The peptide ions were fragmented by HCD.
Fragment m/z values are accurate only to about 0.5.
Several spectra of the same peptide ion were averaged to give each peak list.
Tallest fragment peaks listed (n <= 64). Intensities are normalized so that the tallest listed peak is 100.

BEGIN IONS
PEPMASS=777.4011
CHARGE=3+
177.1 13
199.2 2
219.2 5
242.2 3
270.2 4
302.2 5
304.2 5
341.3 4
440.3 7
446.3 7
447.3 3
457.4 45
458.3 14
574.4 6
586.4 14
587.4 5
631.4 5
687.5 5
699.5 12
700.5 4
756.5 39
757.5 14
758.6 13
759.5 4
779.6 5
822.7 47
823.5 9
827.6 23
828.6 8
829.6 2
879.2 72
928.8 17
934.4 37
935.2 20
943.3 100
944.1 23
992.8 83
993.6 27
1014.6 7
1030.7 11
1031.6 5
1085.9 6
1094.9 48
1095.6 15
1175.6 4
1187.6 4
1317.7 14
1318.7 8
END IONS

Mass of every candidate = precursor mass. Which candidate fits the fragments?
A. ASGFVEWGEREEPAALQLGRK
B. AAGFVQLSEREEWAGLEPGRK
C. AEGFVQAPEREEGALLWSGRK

Candidate B. Number of matched b and y ions: 2 for A, 15 for B and 4 for C.

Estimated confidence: very high, 99%
Peak labels: 440.3 y4-NH3, 446.3 b5, 457.4 y4, 458.3 y4 M+1, 574.4 b6, 586.4 y5, 587.4 y5 M+1, 687.5 b7, 699.5 y6, 700.5 y6 M+1, 756.5 y7, 757.5 y7 M+1, 822.7 y14^2, 827.6 y8, 828.6 y8 M+1, 879.2 y15^2, 928.8 b17-H2O^2, 943.3 y16^2, 992.8 y17^2, 1014.6 b19^2, 1094.9 y19^2, 1317.7 b12, 1318.7 b12 M+1